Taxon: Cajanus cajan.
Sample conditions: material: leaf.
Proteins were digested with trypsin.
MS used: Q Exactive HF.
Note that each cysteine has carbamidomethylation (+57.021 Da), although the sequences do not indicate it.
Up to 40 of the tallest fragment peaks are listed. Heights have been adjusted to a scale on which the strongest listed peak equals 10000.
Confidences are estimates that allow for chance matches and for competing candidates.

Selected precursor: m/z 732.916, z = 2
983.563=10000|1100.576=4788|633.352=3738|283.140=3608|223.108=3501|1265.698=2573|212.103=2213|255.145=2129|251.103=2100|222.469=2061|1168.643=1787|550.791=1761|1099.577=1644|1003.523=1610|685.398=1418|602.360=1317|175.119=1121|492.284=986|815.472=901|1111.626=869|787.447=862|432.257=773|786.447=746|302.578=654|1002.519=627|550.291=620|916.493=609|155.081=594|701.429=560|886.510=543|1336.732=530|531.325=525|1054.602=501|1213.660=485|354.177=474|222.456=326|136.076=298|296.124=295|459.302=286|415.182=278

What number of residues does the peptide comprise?
16 residues.

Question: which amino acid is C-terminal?
Arginine, i.e. R.

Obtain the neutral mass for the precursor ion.
1463.817 Da, calculated as (m/z − 1.00728) × 2.

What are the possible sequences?
KAPGGAPANVAVGISR
Confidence in the match: 0.99

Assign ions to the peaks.
int(PG) (155.081), y1 (175.119), int(PGG) (212.103), int(PAN) (283.140), int(APAN) (354.177), y4 (432.257), y10(2+) (492.284), y5 (531.325), y6 (602.360), y14(2+) (633.352), y7 (701.429), y8 (815.472), y9 (886.510), b11-H2O (916.493), y10 (983.563), y11 (1054.602), y12 (1111.626), y13 (1168.643), y14 (1265.698), y15 (1336.732)
Probably mixed in: SYLPSETPEGVKR, 2+, precursor 731.88. Ions: b2 (251.103), y4 (459.302), y6 (685.398), y7 (786.447), y9 (1002.519), y10 (1099.577)